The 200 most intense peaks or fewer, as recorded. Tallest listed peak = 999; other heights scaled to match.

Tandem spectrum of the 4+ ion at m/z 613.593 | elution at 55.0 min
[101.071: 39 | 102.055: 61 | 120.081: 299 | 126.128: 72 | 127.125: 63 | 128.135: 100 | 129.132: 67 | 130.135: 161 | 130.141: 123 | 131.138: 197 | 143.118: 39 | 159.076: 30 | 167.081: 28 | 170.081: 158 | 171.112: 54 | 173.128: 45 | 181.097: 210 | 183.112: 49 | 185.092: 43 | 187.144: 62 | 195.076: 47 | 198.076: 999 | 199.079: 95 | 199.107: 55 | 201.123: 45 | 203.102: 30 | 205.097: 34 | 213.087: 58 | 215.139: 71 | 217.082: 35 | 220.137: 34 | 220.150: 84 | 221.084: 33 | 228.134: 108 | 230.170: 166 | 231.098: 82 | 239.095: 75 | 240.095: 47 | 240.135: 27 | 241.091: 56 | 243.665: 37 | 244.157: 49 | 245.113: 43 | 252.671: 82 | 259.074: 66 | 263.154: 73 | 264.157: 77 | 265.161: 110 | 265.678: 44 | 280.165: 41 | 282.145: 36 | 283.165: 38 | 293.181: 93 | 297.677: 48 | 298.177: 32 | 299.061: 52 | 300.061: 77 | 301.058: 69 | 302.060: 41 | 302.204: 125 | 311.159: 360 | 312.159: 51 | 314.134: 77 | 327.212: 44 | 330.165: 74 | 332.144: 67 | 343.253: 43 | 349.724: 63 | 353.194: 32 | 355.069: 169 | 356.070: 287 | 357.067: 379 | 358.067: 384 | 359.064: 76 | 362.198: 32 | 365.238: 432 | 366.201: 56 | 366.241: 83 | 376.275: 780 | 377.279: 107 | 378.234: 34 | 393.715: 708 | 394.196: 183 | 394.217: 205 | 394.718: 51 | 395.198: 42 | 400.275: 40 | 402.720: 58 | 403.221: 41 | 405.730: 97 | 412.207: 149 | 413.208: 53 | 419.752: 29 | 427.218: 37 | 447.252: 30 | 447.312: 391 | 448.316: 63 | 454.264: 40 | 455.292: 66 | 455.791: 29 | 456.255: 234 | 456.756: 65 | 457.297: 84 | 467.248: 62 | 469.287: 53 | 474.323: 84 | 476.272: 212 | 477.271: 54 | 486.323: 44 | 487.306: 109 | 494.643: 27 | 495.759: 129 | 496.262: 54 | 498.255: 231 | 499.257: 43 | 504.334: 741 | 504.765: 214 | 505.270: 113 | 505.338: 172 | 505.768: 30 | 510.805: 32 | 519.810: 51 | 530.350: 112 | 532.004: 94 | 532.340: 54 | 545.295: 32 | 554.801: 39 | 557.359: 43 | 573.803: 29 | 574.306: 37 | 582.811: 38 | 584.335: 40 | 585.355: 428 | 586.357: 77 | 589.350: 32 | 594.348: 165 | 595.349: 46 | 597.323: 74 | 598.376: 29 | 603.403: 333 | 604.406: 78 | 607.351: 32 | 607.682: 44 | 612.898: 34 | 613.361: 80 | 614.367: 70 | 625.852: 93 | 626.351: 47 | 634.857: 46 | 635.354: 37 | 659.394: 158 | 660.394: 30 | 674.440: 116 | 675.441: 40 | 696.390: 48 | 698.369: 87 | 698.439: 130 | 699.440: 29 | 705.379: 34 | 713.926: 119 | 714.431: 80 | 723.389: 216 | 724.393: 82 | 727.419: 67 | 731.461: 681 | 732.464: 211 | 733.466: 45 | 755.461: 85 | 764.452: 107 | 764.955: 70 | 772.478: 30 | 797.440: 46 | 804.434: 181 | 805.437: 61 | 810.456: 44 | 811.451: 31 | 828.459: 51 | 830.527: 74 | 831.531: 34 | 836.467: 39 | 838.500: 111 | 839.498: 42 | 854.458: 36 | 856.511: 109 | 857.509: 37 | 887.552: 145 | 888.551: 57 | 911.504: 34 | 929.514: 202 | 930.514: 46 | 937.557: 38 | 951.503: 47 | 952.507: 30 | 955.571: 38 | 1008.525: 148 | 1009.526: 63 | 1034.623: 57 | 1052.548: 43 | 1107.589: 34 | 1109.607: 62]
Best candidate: (tmt)-LNQIGTVTETLDTIEM(ox)AK(tmt)
Confidence in the match: confident, 99%
Modified residues: a TMT 6/10/11-plex tag on the N-terminus, oxidation on M16 and a TMT 6/10/11-plex tag on K18; Species: Oceanidesulfovibrio marinus; Precursor neutral mass: 2450.343 Da; Residues the ladder does not order: E9-L11, D12-T13
Peak assignments: 101.071 Q immonium, 102.055 E immonium, 126.128 reporter, 127.125 reporter, 128.135 reporter, 129.132 reporter, 130.135 reporter, 130.141 reporter, 131.138 reporter, 230.170 intact tag, 265.678 y3-CH4SO^2, 297.677 y3^2, 298.177 y3^2 13C, 343.253 b1, 353.194 y4-H2O^2, 362.198 y4^2, 376.275 y1, 377.279 y1 13C, 447.312 y2, 448.316 y2 13C, 457.297 b2, 530.350 y3-CH4SO, 557.359 a3, 585.355 b3, 586.357 b3 13C, 594.348 y3, 595.349 y3 13C, 659.394 y4-CH4SO, 660.394 y4-CH4SO 13C, 698.369 y10^2, 698.439 b4, 699.440 b4 13C, 705.379 y4-H2O, 723.389 y4, 724.393 y4 13C, 755.461 b5, 772.478 y5-CH4SO, 836.467 y5, 838.500 b6-H2O, 839.498 b6-H2O 13C, 856.511 b6, 857.509 b6 13C, 937.557 b7-H2O, 955.571 b7, 1052.548 y7

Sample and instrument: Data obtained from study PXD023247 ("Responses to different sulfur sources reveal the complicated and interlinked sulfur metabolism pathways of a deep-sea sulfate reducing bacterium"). The sample was prepared from Oceanidesulfovibrio marinus. Sample conditions: run type: fraction series; strain: CS1; material: cells. Cleavage enzyme: trypsin. The measurements used Q Exactive Plus as the mass spectrometer and HCD for fragmentation.